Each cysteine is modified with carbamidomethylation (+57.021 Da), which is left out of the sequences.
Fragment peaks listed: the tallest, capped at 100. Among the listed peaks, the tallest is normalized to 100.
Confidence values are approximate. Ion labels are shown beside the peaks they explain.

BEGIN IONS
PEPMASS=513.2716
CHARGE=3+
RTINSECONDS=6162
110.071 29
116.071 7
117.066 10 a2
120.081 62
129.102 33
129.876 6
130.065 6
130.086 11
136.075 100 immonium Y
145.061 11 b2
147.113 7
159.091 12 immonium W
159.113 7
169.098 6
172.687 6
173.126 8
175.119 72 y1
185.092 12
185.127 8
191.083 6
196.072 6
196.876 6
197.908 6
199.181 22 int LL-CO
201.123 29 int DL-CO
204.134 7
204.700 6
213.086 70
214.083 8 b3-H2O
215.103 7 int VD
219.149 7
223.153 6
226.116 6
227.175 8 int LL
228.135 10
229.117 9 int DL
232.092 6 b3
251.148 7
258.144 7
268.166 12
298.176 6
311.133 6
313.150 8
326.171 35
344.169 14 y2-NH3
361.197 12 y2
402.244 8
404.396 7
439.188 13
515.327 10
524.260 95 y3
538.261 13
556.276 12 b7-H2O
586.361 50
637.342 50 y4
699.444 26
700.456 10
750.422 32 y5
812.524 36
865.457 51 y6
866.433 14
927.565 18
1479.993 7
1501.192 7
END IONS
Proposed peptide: GSSGSVVVDLLYWR
Reliability: secure, 99%
PTMs: none
Calculated monoisotopic mass: 1536.7936 Da
Bonds covered: 8 of 13
From protein: Isoform B of Reticulon-4 (RTN4, Q9NQC3-2)
Residues: 180-193

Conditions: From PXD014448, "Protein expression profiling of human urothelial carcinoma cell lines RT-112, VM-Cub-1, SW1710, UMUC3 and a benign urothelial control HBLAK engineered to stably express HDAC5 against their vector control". Species sampled: Homo sapiens. Sample details: strain: UM-UC-3; material: cultured cells; genotype: empty vector control; health: urothelial carcinoma; medium: DMEM GlutaMAX with 10% fetal calf serum. Protease: trypsin. Spectra were recorded on Q Exactive using HCD fragmentation.